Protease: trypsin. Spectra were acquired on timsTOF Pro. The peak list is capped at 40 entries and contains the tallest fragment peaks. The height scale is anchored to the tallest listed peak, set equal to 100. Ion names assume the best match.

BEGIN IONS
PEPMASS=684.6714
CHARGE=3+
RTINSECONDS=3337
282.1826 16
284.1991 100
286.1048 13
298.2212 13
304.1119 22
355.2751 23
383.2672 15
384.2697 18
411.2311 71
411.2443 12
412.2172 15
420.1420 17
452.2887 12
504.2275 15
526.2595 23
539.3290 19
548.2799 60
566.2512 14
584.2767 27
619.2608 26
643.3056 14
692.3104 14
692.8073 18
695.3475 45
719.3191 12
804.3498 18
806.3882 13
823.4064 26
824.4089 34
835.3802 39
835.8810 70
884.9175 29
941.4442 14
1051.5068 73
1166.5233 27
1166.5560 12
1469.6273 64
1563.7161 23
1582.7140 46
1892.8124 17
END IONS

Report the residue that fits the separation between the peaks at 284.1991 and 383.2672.
The gap comes to 99.0681. The residue that fits is valine (V), residue mass 99.0684.

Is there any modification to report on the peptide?
Negative.

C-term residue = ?
That is lysine (K).

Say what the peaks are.
* 284.1991 = b3
* 286.1048 = int STD-H2O
* 304.1119 = int STD
* 383.2672 = b4
* 411.2311 = y3
* 452.2887 = b5-H2O
* 504.2275 = int PMQF
* 526.2595 = y8^2+
* 548.2799 = y4
* 695.3475 = y5
* 804.3498 = int PMQFHY
* 806.3882 = y6-NH3
* 823.4064 = y6
* 835.3802 = y14^2+
* 835.8810 = y14^2+ 13C
* 884.9175 = y15^2+
* 941.4442 = y16^2+
* 1051.5068 = y8
* 1166.5233 = y9
* 1469.6273 = y12
* 1582.7140 = y13

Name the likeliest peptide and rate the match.
GLIVSLSTDDPMQFHYTK (confidence 99%)

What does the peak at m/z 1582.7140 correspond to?
m/z: 1582.7140 | Ion: y13 | Description: the last 13 residues (LSTDDPMQFHYTK), charge 1+

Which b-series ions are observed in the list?
b3 and b4.

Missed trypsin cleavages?
No, none.